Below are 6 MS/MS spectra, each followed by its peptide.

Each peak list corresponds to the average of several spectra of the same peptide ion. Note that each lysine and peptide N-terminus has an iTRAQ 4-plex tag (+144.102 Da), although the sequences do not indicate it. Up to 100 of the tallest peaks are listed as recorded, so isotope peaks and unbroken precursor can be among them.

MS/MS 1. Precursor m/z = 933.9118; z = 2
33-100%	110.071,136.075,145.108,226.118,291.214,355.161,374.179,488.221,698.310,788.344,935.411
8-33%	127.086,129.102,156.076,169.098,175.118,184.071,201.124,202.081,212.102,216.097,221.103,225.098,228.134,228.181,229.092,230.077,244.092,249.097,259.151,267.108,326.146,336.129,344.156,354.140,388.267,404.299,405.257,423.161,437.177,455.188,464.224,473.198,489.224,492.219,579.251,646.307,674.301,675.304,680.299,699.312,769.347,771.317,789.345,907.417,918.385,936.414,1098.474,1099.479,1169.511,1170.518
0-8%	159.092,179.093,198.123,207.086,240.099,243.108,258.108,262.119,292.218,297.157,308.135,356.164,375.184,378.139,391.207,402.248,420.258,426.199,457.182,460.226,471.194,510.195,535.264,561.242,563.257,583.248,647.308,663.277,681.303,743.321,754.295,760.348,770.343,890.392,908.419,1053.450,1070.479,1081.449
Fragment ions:
344.156  y3 +HST
473.198  y4 +E
698.310  y6 +PQ
769.347  y7 +A
259.151  b1 +N
374.179  b2 +D
488.221  b3 +N
674.301  b4 +W
788.344  b5 +N
1098.474  b7 +FY
1169.511  b8 +A
326.146  y3-H2O
455.188  y4-H2O
583.248  y5-H2O
680.299  y6-H2O
471.194  b3-NH3
771.317  b5-NH3
918.385  b6-NH3
1081.449  b7-NH3
460.226  a3
646.307  a4
760.348  a5
1070.479  a7
169.098  internal AP
198.123  internal PQ-CO
202.081  internal DN-CO
207.086  internal HS-H2O
225.098  internal HS
226.118  internal PQ
230.077  internal DN
240.099  internal QE-H2O
249.097  internal EH-H2O
258.108  internal QE
262.119  internal NF
267.108  internal EH
297.157  internal APQ
336.129  internal EHS-H2O
354.140  internal EHS
355.161  internal PQE
426.199  internal APQE
492.219  internal PQEH
579.251  internal PQEHS
110.071  immonium H
136.075  immonium Y
159.092  immonium W
145.108  tag ion
356.164  internal PQE isotope
375.184  b2 isotope
489.224  b3 isotope
647.308  a4 isotope
675.304  b4 isotope
681.303  y6-H2O isotope
699.312  y6 isotope
770.343  y7 isotope
789.345  b5 isotope
1099.479  b7 isotope
1170.518  b8 isotope
Candidate: NDNWNFYAPQEHST
Conf.: 99%

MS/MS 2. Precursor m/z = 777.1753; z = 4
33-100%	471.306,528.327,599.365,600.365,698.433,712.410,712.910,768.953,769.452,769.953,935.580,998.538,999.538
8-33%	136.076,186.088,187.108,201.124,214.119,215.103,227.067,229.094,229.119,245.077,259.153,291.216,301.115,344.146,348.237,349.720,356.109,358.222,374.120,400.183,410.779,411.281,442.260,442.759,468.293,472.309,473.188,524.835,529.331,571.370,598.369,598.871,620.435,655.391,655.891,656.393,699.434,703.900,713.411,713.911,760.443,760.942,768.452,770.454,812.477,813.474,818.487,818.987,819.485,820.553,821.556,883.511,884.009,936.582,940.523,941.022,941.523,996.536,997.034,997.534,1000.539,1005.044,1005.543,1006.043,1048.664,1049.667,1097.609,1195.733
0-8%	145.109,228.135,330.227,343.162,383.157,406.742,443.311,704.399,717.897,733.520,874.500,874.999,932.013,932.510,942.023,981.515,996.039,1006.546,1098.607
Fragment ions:
291.216  y1 +K
348.237  y2 +G
620.435  y3 +K
733.520  y4 +L
820.553  y5 +S
410.779  y5++
935.580  y6 +D
468.293  y6++
1048.664  y7 +I
524.835  y7++
1195.733  y8 +F
598.369  y8++
655.391  y9++ +N
712.410  y10++ +N
768.953  y11++ +L
818.487  y12++ +V
940.523  y14++ +DE
1005.044  y15++ +E
259.153  b1 +N
358.222  b2 +V
471.306  b3 +L
528.327  b4 +G
599.365  b5 +A
698.433  b6 +V
812.477  b7 +N
883.511  b8 +A
998.538  b9 +D
1097.609  b10 +V
703.900  y10-NH3++
760.443  y11-NH3++
874.500  y13-NH3++
932.013  y14-NH3++
996.039  y15-H2O++
996.536  y15-NH3++
981.515  b9-NH3
330.227  a2
443.311  a3
571.370  a5
186.088  internal NA
187.108  internal DV-CO
201.124  internal SL
214.119  internal VN
215.103  internal DV
227.067  internal ED-H2O
228.135  internal LN
229.094  internal NN
229.119  internal VE
245.077  internal ED
301.115  internal NAD
344.146  internal DVE
356.109  internal EDE-H2O
374.120  internal EDE
400.183  internal VNAD
473.188  internal VEDE
145.109  tag ion
411.281  y5++ isotope
472.309  b3 isotope
529.331  b4 isotope
598.871  y8++ isotope
600.365  b5 isotope
655.891  y9++ isotope
656.393  y9++ 2nd isotope
699.434  b6 isotope
704.399  y10-NH3++ isotope
712.910  y10++ isotope
713.411  y10++ 2nd isotope
713.911  y10++ 3rd isotope
760.942  y11-NH3++ isotope
769.452  y11++ isotope
769.953  y11++ 2nd isotope
770.454  y11++ 3rd isotope
813.474  b7 isotope
818.987  y12++ isotope
819.485  y12++ 2nd isotope
821.556  y5 isotope
874.999  y13-NH3++ isotope
932.510  y14-NH3++ isotope
936.582  y6 isotope
941.022  y14++ isotope
941.523  y14++ 2nd isotope
942.023  y14++ 3rd isotope
997.034  y15-NH3++ isotope
997.534  y15-NH3++ 2nd isotope
999.538  b9 isotope
1000.539  b9 2nd isotope
1005.543  y15++ isotope
1006.043  y15++ 2nd isotope
1006.546  y15++ 3rd isotope
1049.667  y7 isotope
1098.607  b10 isotope
Candidate: NVLGAVNADVEDEVLNNFIDSLKGK
Conf.: 99%

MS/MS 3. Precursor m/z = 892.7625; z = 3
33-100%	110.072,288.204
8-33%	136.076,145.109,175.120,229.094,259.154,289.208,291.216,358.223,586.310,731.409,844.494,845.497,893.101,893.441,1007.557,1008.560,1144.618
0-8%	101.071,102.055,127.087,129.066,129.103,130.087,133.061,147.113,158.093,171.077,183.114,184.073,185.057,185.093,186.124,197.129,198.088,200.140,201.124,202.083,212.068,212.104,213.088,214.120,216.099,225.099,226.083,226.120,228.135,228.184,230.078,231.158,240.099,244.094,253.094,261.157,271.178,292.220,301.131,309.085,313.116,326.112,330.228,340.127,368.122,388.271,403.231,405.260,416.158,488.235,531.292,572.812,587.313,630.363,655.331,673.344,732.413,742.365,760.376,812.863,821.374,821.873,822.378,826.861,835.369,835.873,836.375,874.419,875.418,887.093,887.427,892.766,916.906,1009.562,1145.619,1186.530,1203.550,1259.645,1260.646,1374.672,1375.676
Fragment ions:
175.120  y1 +R
288.204  y2 +I
403.231  y3 +D
531.292  y4 +Q
630.363  y5 +V
731.409  y6 +T
844.494  y7 +I
1007.557  y8 +Y
1144.618  y9 +H
572.812  y9++
1259.645  y10 +D
1374.672  y11 +D
259.154  b1 +N
358.223  b2 +V
586.310  b4 +NN
673.344  b5 +S
760.376  b6 +S
874.419  b7 +N
1203.550  b10 +TNN
835.369  b14++
916.906  b15++ +Y
158.093  y1-NH3
271.178  y2-NH3
655.331  b5-H2O
742.365  b6-H2O
1186.530  b10-NH3
826.861  b14-NH3++
231.158  a1
330.228  a2
887.093  parent-NH3+++
892.766  parent+++
183.114  internal TV-H2O
184.073  internal NS-H2O
186.124  internal VN-CO
198.088  internal NT-H2O
200.140  internal VQ-CO
201.124  internal TV
202.083  internal NS
214.120  internal VN
216.099  internal NT
225.099  internal DH-CO
228.135  internal VQ
229.094  internal NN
244.094  internal QD
253.094  internal DH
301.131  internal HY
368.122  internal DDH
416.158  internal DHY
101.071  immonium Q
110.072  immonium H
136.076  immonium Y
145.109  tag ion
289.208  y2 isotope
587.313  b4 isotope
732.413  y6 isotope
835.873  b14++ isotope
836.375  b14++ 2nd isotope
845.497  y7 isotope
875.418  b7 isotope
887.427  parent-NH3+++ isotope
893.101  parent+++ isotope
893.441  parent+++ 2nd isotope
1008.560  y8 isotope
1009.562  y8 2nd isotope
1145.619  y9 isotope
1260.646  y10 isotope
1375.676  y11 isotope
Candidate: NVNNSSNTNNVDDHYITVQDIR
Conf.: 99%

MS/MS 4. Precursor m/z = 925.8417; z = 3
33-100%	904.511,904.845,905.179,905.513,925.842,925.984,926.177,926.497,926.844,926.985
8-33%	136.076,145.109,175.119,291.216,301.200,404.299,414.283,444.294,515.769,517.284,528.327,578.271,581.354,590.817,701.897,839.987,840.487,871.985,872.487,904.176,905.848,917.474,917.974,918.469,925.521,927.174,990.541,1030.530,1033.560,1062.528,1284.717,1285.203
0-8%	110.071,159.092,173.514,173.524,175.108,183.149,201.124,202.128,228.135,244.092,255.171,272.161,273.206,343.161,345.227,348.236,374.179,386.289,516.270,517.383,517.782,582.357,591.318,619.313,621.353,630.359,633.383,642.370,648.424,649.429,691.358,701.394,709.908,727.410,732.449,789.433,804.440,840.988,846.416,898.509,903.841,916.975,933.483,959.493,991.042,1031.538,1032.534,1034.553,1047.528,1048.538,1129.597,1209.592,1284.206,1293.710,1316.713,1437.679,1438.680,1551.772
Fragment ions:
175.119  y1 +R
1062.528  y8
871.985  y14++
633.383  b3 +SKE
732.449  b4 +V
1033.560  b6 +WD
517.284  b6++
590.817  b7++ +F
1293.710  b8 +L
727.410  y6-CH4SO
839.987  y14-CH4SO++
904.511  parent-CH4SO+++
925.842  parent+++
159.092  immonium W
145.109  tag ion
517.782  b6++ isotope
591.318  b7++ isotope
840.487  y14-CH4SO++ isotope
840.988  y14-CH4SO++ 2nd isotope
872.487  y14++ isotope
904.845  parent-CH4SO+++ isotope
905.179  parent-CH4SO+++ 2nd isotope
905.513  parent-CH4SO+++ 3rd isotope
926.177  parent+++ isotope
926.497  parent+++ 2nd isotope
926.844  parent+++ 3rd isotope
1034.553  b6 isotope
Candidate: SKEVWDFLPPIIRDQLLM(ox)DR
Conf.: 90%

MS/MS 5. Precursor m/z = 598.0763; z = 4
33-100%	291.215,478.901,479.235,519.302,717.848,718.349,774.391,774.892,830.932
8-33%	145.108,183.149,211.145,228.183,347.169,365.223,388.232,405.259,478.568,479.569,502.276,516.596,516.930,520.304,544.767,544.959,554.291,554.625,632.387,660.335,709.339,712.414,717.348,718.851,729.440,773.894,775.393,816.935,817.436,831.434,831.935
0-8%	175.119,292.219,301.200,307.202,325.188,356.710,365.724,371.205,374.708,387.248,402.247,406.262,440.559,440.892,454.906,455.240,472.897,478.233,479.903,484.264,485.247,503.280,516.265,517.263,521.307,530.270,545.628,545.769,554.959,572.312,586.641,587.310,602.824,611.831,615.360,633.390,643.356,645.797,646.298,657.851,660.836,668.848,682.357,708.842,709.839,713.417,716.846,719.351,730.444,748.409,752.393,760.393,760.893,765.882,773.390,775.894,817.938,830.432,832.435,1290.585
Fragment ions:
291.215  y1 +K
405.259  y2 +N
519.302  y3 +N
632.387  y4 +L
729.440  y5 +P
365.223  y5++
347.169  b2 +SD
748.409  b4 +KE
374.708  b4++
602.824  b7++ +WNR
660.335  b8++ +D
440.559  b8+++
717.848  b9++ +D
478.901  b9+++
774.391  b10++ +L
516.596  b10+++
830.932  b11++ +L
554.291  b11+++
586.641  b12+++ +P
387.248  y2-H2O
388.232  y2-NH3
502.276  y3-NH3
615.360  y4-NH3
712.414  y5-NH3
356.710  y5-NH3++
708.842  b9-H2O++
709.339  b9-NH3++
765.882  b10-NH3++
183.149  internal LP-CO
211.145  internal LP
325.188  internal PLN
402.247  internal KE
145.108  tag ion
292.219  y1 isotope
365.724  y5++ isotope
406.262  y2 isotope
440.892  b8+++ isotope
479.235  b9+++ isotope
479.569  b9+++ 2nd isotope
479.903  b9+++ 3rd isotope
503.280  y3-NH3 isotope
516.930  b10+++ isotope
517.263  b10+++ 2nd isotope
520.304  y3 isotope
521.307  y3 2nd isotope
554.625  b11+++ isotope
554.959  b11+++ 2nd isotope
633.390  y4 isotope
660.836  b8++ isotope
709.839  b9-NH3++ isotope
713.417  y5-NH3 isotope
718.349  b9++ isotope
718.851  b9++ 2nd isotope
719.351  b9++ 3rd isotope
730.444  y5 isotope
774.892  b10++ isotope
775.393  b10++ 2nd isotope
775.894  b10++ 3rd isotope
831.434  b11++ isotope
831.935  b11++ 2nd isotope
832.435  b11++ 3rd isotope
Candidate: SDKEWNRDDLLPLNNK
Conf.: 99%

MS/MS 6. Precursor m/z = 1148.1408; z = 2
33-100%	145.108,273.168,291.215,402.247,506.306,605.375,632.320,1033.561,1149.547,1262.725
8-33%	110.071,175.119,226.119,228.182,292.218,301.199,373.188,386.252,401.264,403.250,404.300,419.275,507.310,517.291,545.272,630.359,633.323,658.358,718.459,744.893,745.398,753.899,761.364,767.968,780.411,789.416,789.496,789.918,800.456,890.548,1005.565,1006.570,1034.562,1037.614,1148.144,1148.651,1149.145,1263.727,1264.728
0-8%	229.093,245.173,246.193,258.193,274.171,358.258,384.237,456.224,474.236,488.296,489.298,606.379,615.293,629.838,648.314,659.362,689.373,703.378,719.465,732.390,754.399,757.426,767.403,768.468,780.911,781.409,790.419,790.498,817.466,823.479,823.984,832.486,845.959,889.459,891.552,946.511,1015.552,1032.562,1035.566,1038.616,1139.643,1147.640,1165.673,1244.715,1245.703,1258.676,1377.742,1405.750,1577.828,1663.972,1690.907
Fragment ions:
291.215  y1 +K
419.275  y2 +Q
506.306  y3 +S
605.375  y4 +V
718.459  y5 +L
789.496  y6 +A
890.548  y7 +T
1037.614  y8 +F
1165.673  y9 +Q
1262.725  y10 +P
767.968  y11++ +K
1663.972  y12 +E
832.486  y12++
273.168  b1 +Q
386.252  b2 +L
517.291  b3 +M
632.320  b4 +D
761.364  b5 +E
1033.561  b6 +K
1258.676  b8 +PQ
629.838  b8++
1405.750  b9 +F
703.378  b9++
753.899  b10++ +T
1577.828  b11 +A
789.416  b11++
1690.907  b12 +L
845.959  b12++
401.264  y2-H2O
402.247  y2-NH3
488.296  y3-H2O
1244.715  y10-H2O
1245.703  y10-NH3
823.479  y12-H2O++
946.511  y14-H2O++
615.293  b4-NH3
1015.552  b6-H2O
744.893  b10-H2O++
780.411  b11-H2O++
245.173  a1
358.258  a2
1005.565  a6
1377.742  a9
1148.144  parent++
226.119  internal PQ
373.188  internal PQF
474.236  internal PQFT
545.272  internal PQFTA
648.314  internal MDEK
658.358  internal PQFTAL
145.108  tag ion
274.171  b1 isotope
292.218  y1 isotope
403.250  y2-NH3 isotope
489.298  y3-H2O isotope
507.310  y3 isotope
606.379  y4 isotope
633.323  b4 isotope
659.362  internal PQFTAL isotope
719.465  y5 isotope
745.398  b10-H2O++ isotope
754.399  b10++ isotope
768.468  y11++ isotope
780.911  b11-H2O++ isotope
781.409  b11-H2O++ 2nd isotope
789.918  b11++ isotope
790.419  b11++ 2nd isotope
790.498  y6 isotope
823.984  y12-H2O++ isotope
891.552  y7 isotope
1006.570  a6 isotope
1034.562  b6 isotope
1035.566  b6 2nd isotope
1038.616  y8 isotope
1148.651  parent++ isotope
1149.145  parent++ 2nd isotope
1263.727  y10 isotope
1264.728  y10 2nd isotope
Candidate: QLMDEKPQFTALVSQK
Conf.: 99%

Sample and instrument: Sample organism: Plasmodium falciparum. The fragmentation method was HCD.